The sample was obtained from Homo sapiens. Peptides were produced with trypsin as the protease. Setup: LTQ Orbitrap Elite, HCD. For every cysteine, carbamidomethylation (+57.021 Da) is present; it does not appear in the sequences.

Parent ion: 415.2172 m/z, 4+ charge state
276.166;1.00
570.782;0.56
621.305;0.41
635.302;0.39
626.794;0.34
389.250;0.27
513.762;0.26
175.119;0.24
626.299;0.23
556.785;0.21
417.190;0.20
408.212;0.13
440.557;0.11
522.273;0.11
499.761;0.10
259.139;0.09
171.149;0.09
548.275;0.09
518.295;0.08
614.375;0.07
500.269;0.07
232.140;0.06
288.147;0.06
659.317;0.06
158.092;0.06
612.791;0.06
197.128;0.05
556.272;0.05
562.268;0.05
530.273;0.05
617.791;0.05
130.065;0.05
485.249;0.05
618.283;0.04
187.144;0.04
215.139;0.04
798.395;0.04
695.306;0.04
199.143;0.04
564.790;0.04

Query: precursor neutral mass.
Neutral mass = 4 × (m/z − 1.00728) = 1656.840 Da.

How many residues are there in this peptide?
The peptide is 14 residues long.

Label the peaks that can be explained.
[(175.119, "y(1) +R"), (276.166, "y(2) +T"), (389.250, "y(3) +I"), (518.295, "y(4) +E"), (500.269, "y(9)^2+"), (564.790, "y(10)^2+ +E"), (288.147, "b(2) +RM"), (417.190, "b(3) +E"), (530.273, "b(4) +L"), (659.317, "b(5) +E"), (408.212, "b(6)^2+ +R"), (485.249, "b(8)^2+ +PG"), (513.762, "b(9)^2+ +G"), (570.782, "b(10)^2+ +N"), (635.302, "b(11)^2+ +E"), (158.092, "y(1)-17"), (259.139, "y(2)-17"), (556.272, "y(10)-17^2+"), (798.395, "b(6)-17"), (562.268, "b(10)-17^2+"), (626.299, "b(11)-18^2+"), (626.794, "b(11)-17^2+"), (187.144, "int(IT-28)"), (197.128, "int(IT-18)"), (215.139, "int(IT)")]

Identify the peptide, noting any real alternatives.
1. RMELERPGGNEITR (0.99)

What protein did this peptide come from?
Fibrinogen alpha chain (FGA, P02671), residues 258 to 271.